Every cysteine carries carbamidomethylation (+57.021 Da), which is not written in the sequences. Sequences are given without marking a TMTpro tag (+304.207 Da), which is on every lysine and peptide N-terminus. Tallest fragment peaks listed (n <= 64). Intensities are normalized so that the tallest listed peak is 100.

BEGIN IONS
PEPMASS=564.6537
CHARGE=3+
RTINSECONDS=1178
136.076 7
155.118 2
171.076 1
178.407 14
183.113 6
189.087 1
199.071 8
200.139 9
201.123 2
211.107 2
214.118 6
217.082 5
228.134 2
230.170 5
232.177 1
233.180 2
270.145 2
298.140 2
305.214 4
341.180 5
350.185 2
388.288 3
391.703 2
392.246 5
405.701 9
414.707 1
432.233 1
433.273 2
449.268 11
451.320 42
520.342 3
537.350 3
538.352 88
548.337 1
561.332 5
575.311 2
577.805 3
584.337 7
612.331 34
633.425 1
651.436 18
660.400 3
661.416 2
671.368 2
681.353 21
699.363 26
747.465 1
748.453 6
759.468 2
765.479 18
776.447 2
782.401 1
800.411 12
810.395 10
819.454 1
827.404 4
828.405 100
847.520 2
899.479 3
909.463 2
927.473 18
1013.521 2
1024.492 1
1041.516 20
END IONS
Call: SGYSEVNLSK, 99%
Modified residues: only the fixed ones; Molecular formula: C62[13C]14H124N14[15N]4O24; Monoisotopic mass: 1690.9387 Da; Explained intensity: 85%; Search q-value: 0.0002; Neutral mass: 1690.939 Da; Order not fixed by the main ion series: none
Fragment annotation: y1 (451.32), y2 (538.35), y3 (651.44), y4 (765.48), b1 (392.25), b2 (449.27), b3 (612.33), b4 (699.36), b5 (828.41), b6 (927.47), b7 (1041.52), y2-H2O (520.34), y3-H2O (633.43), y4-H2O (747.47), y4-NH3 (748.45), y5-NH3 (847.52), b4-H2O (681.35), b5-H2O (810.40), b6-H2O (909.46), b7-NH3 (1024.49), a3 (584.34), a4 (671.37), a5 (800.41), a6 (899.48), a7 (1013.52), int LS-H2O (183.11), int SE-CO (189.09), int SE-H2O (199.07), int NL-CO (200.14), int LS (201.12), int VN (214.12), int SE (217.08), int NL (228.13), Imm-Y (136.08), intact tag (305.21)

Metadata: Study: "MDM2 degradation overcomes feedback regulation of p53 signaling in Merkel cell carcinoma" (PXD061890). The material is from Homo sapiens. The protease used was trypsin. Run on Orbitrap Fusion Lumos, fragmented with HCD.